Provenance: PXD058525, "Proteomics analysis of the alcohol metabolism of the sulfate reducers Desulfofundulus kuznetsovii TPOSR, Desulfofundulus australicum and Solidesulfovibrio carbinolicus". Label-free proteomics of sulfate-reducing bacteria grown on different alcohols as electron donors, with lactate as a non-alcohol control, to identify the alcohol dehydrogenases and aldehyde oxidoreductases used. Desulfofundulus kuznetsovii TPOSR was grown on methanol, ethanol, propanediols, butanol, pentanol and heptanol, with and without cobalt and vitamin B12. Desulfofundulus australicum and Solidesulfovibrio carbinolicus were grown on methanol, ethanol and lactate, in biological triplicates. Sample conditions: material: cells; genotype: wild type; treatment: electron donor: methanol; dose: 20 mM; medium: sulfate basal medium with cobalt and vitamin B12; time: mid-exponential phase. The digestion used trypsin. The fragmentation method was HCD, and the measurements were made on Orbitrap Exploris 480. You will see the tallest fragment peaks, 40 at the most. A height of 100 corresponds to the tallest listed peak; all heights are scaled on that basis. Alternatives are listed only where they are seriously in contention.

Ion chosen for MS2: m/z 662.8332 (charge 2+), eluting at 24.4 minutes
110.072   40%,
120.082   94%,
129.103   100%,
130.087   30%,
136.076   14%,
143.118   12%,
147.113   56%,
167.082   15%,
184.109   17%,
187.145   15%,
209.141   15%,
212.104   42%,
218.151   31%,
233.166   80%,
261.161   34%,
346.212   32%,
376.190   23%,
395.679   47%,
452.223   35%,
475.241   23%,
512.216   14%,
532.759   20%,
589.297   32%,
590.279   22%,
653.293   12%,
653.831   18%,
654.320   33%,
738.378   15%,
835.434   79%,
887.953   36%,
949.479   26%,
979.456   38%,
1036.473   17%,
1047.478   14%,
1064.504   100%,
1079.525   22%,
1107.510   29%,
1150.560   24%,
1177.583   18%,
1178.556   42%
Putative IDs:
1. FLDNPALADGAAK with a sodium ion in place of a proton (+21.982 Da) (unlocalised)	0.90
Labelled peaks: 147.11 is y1, 218.15 is y2, 346.21 is y4, 738.38 is y8, 835.43 is y9, 949.48 is y10, 475.24 is y10++, 1064.50 is y11, 532.76 is y11++, 1177.58 is y12, 589.30 is y12++, 261.16 is b2, 376.19 is b3, 979.46 is b9, 1036.47 is b10, 1107.51 is b11, 1178.56 is b12, 129.10 is y1-H2O, 130.09 is y1-NH3, 1047.48 is y11-NH3, 233.17 is a2, 1079.53 is a11, 1150.56 is a12, 653.83 is p-H2O++, 654.32 is p-NH3++, 184.11 is int. NP-CO, 212.10 is int. NP, 120.08 is immonium F